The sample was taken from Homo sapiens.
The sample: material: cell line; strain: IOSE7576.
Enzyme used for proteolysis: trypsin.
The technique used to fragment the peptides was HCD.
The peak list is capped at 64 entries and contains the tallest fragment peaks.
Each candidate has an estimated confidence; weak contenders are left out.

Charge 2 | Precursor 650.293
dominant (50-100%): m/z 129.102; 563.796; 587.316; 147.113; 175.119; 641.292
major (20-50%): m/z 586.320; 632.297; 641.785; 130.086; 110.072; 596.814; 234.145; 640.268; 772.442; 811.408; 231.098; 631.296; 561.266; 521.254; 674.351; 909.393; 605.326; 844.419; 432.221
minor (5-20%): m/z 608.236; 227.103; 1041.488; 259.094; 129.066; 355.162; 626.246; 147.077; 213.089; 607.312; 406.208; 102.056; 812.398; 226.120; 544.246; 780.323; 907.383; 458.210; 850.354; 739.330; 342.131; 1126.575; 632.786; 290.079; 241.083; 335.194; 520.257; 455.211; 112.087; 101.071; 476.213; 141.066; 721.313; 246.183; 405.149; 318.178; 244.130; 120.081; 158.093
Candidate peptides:
1. EETEHLENGNK: very strong
Share of listed intensity explained: 44%; Bonds covered: 7 of 10; Protein match: Erbin (ERBIN, Q96RT1); Residues: 802-812; Observed mass: 1298.571 Da; Order not fixed by the main ion series: T3-E4, G9-N10
What each peak is: [(129.102, "y1-H2O"), (147.113, "y1"), (641.292, "parent-H2O^2"), (641.785, "parent-NH3^2"), (130.086, "y1-NH3"), (110.072, "H immonium"), (811.408, "y7"), (231.098, "a2"), (561.266, "y5"), (521.254, "y9^2"), (674.351, "y6"), (432.221, "y4"), (608.236, "b5-H2O"), (259.094, "b2"), (626.246, "b5"), (406.208, "y7^2"), (102.056, "a1"), (850.354, "b7-H2O"), (739.330, "b6"), (342.131, "b3-H2O"), (241.083, "b2-H2O"), (721.313, "b6-H2O"), (318.178, "y3"), (244.130, "y2-NH3")]